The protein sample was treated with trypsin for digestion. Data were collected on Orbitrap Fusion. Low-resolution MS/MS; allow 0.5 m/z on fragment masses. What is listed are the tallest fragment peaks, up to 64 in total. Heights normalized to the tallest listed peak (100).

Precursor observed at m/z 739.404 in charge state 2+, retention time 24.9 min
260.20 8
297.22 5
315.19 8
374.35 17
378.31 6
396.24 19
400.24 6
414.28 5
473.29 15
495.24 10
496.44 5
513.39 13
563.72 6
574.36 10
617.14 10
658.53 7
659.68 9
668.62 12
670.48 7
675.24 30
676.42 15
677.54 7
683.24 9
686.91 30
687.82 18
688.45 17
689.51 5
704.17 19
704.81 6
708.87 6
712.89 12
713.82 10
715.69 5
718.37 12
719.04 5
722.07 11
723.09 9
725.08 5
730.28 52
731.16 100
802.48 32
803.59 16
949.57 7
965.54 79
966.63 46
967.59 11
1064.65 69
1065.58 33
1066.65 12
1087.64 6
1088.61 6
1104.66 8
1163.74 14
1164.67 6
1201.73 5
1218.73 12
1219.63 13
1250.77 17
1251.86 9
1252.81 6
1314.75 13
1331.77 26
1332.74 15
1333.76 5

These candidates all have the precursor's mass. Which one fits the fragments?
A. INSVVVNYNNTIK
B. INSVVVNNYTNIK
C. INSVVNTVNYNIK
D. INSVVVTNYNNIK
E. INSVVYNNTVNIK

The answer is INSVVYNNTVNIK, option E. Ion types: b and y; matched: 11 for A, 13 for B, 13 for C, 14 for D and 18 for E.

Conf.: 99%
Peak assignments: {"260.20": "y(2)", "374.35": "y(3)", "473.29": "y(4)", "574.36": "y(5)", "688.45": "y(6)", "802.48": "y(7)", "965.54": "y(8)", "1064.65": "y(9)", "1163.74": "y(10)", "1250.77": "y(11)", "683.24": "y(12)(2+)", "315.19": "b(3)", "414.28": "b(4)", "513.39": "b(5)", "1104.66": "b(10)", "1218.73": "b(11)", "1331.77": "b(12)", "670.48": "y(6)-H2O", "297.22": "b(3)-H2O", "396.24": "b(4)-H2O", "658.53": "b(6)-H2O", "1087.64": "b(10)-NH3", "1201.73": "b(11)-NH3", "1314.75": "b(12)-NH3", "730.28": "parent-H2O(2+)", "689.51": "y(6) iso1", "803.59": "y(7) iso1", "966.63": "y(8) iso1", "1065.58": "y(9) iso1", "1164.67": "y(10) iso1", "1251.86": "y(11) iso1", "1332.74": "b(12) iso1"}